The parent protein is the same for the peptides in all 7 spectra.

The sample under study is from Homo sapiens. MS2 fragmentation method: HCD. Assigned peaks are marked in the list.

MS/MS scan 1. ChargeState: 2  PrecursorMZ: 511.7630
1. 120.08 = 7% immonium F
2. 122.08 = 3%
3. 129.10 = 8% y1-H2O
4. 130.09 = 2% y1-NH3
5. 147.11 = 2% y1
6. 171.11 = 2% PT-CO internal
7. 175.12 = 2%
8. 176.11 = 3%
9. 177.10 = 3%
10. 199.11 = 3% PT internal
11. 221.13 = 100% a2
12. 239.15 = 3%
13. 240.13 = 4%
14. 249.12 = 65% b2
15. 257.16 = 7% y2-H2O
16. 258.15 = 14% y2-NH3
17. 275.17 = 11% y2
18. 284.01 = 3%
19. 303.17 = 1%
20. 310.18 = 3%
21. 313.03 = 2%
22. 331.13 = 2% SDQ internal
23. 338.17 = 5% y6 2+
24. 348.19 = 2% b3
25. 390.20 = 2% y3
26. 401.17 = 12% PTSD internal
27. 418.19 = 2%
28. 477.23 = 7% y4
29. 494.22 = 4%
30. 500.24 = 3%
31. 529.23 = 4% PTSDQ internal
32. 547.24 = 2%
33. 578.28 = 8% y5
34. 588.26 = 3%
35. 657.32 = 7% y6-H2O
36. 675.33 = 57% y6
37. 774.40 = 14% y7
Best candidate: TFVPTSDQK
Chance of being right: 99%

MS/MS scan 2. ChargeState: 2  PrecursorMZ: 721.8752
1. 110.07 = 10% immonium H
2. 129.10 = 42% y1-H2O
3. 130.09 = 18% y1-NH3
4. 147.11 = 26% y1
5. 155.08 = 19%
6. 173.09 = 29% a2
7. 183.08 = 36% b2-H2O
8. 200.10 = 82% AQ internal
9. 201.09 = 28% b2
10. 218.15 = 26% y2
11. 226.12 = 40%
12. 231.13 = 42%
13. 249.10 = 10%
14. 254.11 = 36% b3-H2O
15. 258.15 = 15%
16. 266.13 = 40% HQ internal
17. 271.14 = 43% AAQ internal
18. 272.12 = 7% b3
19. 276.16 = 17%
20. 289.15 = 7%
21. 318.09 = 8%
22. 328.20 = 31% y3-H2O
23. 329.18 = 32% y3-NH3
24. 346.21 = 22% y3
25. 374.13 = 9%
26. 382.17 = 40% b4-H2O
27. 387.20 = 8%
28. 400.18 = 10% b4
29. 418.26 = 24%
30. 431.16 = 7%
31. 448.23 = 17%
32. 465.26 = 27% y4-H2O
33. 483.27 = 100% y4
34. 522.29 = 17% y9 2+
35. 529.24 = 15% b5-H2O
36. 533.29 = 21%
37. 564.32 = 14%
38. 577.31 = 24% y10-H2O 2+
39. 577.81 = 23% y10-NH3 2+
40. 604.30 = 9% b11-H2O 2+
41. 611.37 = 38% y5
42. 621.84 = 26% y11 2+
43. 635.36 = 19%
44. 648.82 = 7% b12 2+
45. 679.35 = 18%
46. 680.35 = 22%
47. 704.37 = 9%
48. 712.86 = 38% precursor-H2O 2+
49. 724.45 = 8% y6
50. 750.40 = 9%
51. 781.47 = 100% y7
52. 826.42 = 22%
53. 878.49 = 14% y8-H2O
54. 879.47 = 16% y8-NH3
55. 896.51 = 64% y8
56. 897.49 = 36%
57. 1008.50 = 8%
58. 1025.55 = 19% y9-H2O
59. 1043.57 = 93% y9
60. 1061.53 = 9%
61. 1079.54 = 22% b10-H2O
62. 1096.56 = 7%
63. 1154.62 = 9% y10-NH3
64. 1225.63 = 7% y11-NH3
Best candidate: EAAQFDGLKHQAK
Chance of being right: 99%

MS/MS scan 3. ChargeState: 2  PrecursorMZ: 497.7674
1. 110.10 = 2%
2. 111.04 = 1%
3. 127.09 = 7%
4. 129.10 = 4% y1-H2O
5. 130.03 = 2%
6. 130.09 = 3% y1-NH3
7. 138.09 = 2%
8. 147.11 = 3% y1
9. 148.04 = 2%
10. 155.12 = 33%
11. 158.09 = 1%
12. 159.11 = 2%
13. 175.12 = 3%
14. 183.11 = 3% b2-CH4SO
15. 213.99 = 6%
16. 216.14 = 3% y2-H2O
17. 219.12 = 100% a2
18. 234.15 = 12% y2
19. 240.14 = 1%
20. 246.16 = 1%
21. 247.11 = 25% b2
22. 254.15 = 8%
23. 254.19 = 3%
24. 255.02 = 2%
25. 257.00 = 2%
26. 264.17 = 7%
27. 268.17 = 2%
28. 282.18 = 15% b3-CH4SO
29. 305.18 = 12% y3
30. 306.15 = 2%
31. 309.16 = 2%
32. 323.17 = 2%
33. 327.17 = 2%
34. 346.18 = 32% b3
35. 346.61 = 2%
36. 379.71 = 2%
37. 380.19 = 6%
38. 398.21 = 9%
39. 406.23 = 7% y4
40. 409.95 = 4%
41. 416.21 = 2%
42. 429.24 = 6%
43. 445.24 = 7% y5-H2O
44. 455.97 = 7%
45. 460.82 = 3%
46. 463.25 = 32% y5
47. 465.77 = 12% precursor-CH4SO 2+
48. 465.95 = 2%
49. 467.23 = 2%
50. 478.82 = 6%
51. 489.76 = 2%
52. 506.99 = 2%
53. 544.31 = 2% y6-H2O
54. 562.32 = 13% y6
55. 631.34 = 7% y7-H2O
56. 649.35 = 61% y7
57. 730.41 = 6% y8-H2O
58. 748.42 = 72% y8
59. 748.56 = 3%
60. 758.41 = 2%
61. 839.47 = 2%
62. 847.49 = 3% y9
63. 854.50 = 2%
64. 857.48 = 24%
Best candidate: M[Oxidation]VVSVGTASK
Chance of being right: 99%

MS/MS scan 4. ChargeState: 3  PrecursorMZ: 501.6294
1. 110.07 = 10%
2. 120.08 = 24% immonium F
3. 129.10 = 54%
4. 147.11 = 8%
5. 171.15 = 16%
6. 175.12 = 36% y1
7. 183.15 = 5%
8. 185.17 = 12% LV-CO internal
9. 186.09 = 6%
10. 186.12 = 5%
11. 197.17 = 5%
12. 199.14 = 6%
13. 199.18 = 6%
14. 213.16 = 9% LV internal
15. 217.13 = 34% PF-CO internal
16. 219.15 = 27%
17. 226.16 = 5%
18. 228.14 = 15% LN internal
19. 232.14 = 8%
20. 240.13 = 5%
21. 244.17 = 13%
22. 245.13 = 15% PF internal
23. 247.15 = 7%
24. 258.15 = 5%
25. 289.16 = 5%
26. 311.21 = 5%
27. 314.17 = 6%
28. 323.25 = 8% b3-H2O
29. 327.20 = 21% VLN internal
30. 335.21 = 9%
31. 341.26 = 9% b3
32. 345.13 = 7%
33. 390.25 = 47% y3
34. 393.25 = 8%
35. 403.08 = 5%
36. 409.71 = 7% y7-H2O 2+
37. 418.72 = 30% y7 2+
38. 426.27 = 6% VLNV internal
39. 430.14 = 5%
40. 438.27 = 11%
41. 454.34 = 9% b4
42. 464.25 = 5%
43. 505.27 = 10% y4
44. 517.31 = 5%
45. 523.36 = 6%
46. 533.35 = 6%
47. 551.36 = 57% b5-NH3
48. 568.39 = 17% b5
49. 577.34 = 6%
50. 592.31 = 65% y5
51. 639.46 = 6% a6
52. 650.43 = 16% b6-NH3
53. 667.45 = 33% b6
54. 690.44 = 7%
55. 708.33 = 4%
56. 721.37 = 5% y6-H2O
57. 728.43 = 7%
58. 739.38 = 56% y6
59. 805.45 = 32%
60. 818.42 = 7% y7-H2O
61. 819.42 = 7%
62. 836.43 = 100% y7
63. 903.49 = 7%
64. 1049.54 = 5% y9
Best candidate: KLVLNVPFSDSKR
Chance of being right: 99%

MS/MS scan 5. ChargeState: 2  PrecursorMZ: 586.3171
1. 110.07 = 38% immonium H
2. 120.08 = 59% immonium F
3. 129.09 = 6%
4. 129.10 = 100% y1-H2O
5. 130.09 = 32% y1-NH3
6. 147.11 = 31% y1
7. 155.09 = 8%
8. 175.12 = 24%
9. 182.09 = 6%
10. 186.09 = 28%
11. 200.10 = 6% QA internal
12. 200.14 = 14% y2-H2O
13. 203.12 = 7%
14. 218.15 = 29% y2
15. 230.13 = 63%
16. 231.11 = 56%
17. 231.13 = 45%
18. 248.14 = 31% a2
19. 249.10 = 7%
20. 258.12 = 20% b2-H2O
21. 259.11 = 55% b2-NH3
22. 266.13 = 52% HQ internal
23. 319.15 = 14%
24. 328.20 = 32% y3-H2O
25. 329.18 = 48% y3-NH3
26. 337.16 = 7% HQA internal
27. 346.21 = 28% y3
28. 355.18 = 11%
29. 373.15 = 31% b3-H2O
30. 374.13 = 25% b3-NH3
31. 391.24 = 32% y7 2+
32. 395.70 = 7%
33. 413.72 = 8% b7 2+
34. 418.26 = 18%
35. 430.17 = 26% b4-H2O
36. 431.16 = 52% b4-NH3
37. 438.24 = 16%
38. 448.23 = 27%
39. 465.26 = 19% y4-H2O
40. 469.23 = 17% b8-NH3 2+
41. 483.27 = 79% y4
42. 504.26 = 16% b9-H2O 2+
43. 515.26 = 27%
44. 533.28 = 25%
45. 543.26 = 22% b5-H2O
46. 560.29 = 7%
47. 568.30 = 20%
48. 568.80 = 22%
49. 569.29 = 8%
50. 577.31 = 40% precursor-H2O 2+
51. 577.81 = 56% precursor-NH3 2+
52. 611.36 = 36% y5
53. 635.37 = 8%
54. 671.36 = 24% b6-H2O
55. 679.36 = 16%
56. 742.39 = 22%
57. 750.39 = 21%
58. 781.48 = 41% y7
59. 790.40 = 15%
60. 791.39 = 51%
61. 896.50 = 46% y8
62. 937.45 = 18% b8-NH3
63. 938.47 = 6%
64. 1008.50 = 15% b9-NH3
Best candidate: QFDGLKHQAK
Chance of being right: 99%

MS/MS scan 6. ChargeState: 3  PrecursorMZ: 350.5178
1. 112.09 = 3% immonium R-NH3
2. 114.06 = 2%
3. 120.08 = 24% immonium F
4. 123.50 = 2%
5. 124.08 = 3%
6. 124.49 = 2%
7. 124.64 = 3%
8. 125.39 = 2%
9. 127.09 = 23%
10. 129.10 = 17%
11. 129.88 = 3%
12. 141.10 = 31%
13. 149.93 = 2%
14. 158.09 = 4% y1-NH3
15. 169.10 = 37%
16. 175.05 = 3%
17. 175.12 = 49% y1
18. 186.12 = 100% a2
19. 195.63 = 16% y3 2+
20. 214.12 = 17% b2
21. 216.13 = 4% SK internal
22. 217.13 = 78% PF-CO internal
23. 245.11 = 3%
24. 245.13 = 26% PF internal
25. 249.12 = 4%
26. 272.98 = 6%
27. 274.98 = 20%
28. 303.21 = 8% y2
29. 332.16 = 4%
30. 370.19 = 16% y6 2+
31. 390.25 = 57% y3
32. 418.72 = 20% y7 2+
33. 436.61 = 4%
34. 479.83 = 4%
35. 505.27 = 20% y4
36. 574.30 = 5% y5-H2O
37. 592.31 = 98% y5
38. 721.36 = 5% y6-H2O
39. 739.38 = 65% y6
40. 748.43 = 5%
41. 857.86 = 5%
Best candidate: NVPFSDSKR
Chance of being right: 99%

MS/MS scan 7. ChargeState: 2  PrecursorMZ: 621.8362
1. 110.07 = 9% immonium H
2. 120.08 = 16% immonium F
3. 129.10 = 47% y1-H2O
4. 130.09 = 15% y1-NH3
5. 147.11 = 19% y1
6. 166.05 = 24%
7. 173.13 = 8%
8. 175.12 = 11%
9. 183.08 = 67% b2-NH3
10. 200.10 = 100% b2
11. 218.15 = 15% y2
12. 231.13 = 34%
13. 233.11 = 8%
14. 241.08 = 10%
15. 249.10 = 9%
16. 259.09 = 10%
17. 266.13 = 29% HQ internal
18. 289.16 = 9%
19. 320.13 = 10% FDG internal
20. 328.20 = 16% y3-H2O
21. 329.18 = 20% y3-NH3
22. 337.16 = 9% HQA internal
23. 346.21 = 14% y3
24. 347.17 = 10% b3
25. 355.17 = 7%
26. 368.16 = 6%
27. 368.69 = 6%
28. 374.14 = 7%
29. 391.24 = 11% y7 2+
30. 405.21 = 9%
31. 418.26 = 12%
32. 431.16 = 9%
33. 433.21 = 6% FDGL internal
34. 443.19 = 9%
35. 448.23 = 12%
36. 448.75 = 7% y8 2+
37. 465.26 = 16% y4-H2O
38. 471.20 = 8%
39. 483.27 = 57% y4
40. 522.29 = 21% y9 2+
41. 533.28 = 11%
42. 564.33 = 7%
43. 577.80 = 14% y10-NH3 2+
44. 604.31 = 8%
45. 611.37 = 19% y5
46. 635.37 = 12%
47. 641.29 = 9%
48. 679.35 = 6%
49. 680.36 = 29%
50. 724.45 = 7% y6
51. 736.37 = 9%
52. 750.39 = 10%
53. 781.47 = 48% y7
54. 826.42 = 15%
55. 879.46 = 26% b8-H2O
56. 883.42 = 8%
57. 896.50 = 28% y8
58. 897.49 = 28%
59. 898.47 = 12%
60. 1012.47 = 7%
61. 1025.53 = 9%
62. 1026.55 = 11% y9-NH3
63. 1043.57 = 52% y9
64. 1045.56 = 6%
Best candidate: AQFDGLKHQAK
Chance of being right: 99%

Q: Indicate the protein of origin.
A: Protein-arginine deiminase type-1 (PADI1, Q9ULC6).

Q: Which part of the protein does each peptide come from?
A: MVVSVGTASK (76-85), KLVLNVPFSDSKR (198-210), NVPFSDSKR (202-210), TFVPTSDQK (478-486), EAAQFDGLKHQAK (512-524), AQFDGLKHQAK (514-524), QFDGLKHQAK (515-524).

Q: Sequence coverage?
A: Coverage = 45/663 residues = 7%.